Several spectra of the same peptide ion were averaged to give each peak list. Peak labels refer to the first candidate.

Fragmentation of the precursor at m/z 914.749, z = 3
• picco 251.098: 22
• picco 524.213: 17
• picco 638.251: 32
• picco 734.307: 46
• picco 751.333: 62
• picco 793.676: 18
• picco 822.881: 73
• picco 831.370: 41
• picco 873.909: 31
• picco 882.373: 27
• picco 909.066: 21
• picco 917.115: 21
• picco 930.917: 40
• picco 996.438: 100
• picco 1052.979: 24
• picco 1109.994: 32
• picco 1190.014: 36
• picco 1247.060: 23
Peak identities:
822.881	y15^2+
930.917	y17^2+ +DT
996.438	y18^2+ +M
1052.979	y19^2+ +I
1109.994	y20^2+ +N
1190.014	y21^2+ +C(cam)
793.676	y21^3+
831.370	y22^3+ +L
251.098	b2 +SY
524.213	b4 +LC(cam)
638.251	b5 +N
751.333	b6 +I
882.373	b7 +M
734.307	b6-NH3
909.066	precursor-NH3^3+
Candidate: SYLC(cam)NIMDTPGHVNFSDEMTAALR, 90%
Intensity explained: 89%

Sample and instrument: The sample under study is from Zea mays. Fragmentation type: CID.